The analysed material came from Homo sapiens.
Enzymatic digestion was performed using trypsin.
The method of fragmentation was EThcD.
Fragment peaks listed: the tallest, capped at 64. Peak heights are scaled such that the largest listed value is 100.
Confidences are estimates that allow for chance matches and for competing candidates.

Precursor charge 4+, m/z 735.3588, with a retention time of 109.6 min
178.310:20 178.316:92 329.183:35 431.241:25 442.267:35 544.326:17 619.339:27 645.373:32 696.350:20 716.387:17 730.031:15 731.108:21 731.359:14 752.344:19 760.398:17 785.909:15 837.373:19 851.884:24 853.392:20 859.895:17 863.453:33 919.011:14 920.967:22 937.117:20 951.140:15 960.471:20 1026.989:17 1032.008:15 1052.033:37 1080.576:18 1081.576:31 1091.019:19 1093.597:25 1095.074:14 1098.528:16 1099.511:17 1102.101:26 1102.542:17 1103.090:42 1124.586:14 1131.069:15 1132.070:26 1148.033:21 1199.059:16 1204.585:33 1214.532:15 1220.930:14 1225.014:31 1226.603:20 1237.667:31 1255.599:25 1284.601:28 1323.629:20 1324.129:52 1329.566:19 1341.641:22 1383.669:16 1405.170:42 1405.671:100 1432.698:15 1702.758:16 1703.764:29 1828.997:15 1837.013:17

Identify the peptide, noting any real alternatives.
LYHITDQVHLYPIDDVYTGM[Oxidation]C[Carbamidomethyl]LQK 99%

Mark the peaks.
1405.671: c23++ isotope, 1324.129: z22++ isotope, 1405.170: c23++, 1052.033: c17++, 1204.585: c20++, 863.453: c14++, 645.373: c5, 1237.667: c10, 1703.764: z14+H, 1284.601: c21++, 619.339: c10++, 431.241: c3, 851.884: z14++, 920.967: c15++, 1148.033: z19++, 731.108: precursor-NH3++++, 853.392: y7, 937.117: c23+++, 1323.629: z22++, 1329.566: z11, 752.344: y6, 837.373: z7, 1099.511: z9, 859.895: y14++, 760.398: c6, 544.326: c4, 1702.758: z14, 1098.528: y18++, 1214.532: z10, 1131.069: c19++, 1124.586: c9, 731.359: precursor-NH3++++ isotope

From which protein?
N-acetyllactosaminide beta-1,3-N-acetylglucosaminyltransferase 2 (B3GNT2, Q9NY97), residues 319 to 342.

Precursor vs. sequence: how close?
The calculated m/z is 735.3583, so the error is +0.7 ppm.

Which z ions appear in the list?
z7, z9, z10, z11, z14, z19 and z22.